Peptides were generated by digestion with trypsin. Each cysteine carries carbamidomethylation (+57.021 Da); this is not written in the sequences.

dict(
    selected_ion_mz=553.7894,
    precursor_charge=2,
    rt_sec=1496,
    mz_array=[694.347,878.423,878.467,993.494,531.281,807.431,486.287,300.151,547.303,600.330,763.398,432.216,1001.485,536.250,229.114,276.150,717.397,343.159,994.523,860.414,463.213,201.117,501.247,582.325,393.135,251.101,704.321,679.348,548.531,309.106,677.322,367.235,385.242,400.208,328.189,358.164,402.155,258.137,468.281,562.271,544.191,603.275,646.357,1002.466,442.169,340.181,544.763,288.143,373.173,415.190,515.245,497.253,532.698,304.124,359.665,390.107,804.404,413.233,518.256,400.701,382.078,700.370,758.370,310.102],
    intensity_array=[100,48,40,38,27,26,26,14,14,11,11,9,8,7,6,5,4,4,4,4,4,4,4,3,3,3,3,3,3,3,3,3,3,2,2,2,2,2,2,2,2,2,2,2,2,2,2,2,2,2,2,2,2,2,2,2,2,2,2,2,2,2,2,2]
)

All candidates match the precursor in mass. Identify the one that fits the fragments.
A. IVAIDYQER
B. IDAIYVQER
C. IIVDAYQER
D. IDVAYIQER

B: IDAIYVQER. Match counts for b and y ions: 3 for A, 10 for B, 3 for C and 6 for D.

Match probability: 99%
Labelled peaks: b2 229.11, b3 300.15, a4 385.24, b4 413.23, y3-NH3 415.19, y3 432.22, int DAIY 463.21, y8++ 497.25, y4 531.28, y5-NH3 677.32, y5 694.35, y6 807.43, y7 878.47, y8 993.49